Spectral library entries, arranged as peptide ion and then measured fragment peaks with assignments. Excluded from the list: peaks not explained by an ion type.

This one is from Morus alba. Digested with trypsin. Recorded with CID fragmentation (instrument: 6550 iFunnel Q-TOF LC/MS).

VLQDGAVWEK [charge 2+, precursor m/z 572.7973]
[72.08]=53 imm. V
[84.08]=32 imm. K-NH3
[86.10]=100 imm. L/I
[87.10]=21 imm. L/I isotope
[147.11]=18 y1
[185.16]=63 a2
[213.16]=57 b2
[244.09]=33 int. DGA
[341.21]=17 b3
[457.72]=23 y8-H2O++
[466.73]=60 y8++
[496.24]=14 b5-NH3
[561.31]=15 y4
[689.36]=23 y6
[804.38]=46 y7
[932.45]=41 y8
Confidence: good, 85%

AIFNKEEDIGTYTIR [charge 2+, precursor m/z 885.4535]
[86.09]=40 imm. L/I
[157.13]=57 a2
[185.13]=31 b2
[446.23]=45 b4
[574.33]=43 b5
[653.84]=28 y11-H2O++
[710.38]=31 y6
[793.40]=100 y13++
[823.47]=50 y7
[876.45]=49 precursor-H2O++
[938.48]=28 y8
[947.44]=40 b8
[1043.49]=25 b9-NH3
[1067.53]=49 y9
[1196.57]=64 y10
Confidence: firm, 99%

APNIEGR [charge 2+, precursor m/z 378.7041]
[70.06]=39 imm. P
[87.05]=35 imm. N
[141.10]=10 a2
[169.10]=18 b2
[175.11]=10 y1
[212.10]=17 int. PN
[232.14]=16 y2
[283.14]=10 b3
[294.65]=9 y5++
[343.18]=100 y6++
[361.18]=23 y3
[370.19]=8 precursor-NH3++
[396.22]=7 b4
[571.28]=4 y5-NH3
[588.30]=28 y5
[685.37]=8 y6
Confidence: good, 95%